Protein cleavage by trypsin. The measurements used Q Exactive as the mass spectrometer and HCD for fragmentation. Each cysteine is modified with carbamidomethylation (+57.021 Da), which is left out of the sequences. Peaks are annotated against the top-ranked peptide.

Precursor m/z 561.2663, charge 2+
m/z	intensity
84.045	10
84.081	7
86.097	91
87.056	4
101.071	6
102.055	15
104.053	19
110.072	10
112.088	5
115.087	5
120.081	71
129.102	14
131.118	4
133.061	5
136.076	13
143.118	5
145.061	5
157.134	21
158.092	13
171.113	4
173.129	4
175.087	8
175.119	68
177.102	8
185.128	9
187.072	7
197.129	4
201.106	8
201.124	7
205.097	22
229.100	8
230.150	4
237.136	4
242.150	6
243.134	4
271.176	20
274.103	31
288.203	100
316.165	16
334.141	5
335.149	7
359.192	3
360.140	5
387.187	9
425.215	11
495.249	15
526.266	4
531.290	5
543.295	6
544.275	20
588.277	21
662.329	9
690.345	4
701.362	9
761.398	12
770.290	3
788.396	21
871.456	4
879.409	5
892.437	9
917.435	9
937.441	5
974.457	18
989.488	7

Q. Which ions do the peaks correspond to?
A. 175.12: y1 +R | 425.22: y3 +SY | 588.28: y4 +Y | 701.36: y5 +L | 788.40: y6 +S | 917.44: y7 +E | 974.46: y8 +G | 205.10: b2 +FG | 334.14: b3 +E | 158.09: y1-NH3 | 177.10: a2 | 173.13: internal SL-CO | 187.07: internal GE | 201.12: internal SL | 274.10: internal GES | 387.19: internal GESL | 84.05: imm E-H2O | 86.10: imm L/I | 102.06: imm E | 112.09: imm R-NH3 | 120.08: imm F | 136.08: imm Y

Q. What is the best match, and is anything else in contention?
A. FGESLYSYR
Estimated confidence: almost certain
Next best: nothing close

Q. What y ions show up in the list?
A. y1, y3, y4, y5, y6, y7 and y8.

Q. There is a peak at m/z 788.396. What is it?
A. The annotation at m/z 788.396 is y6, which stands for the last 6 residues (SLYSYR), charge 1+.

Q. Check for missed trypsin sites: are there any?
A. Missed cleavages: none.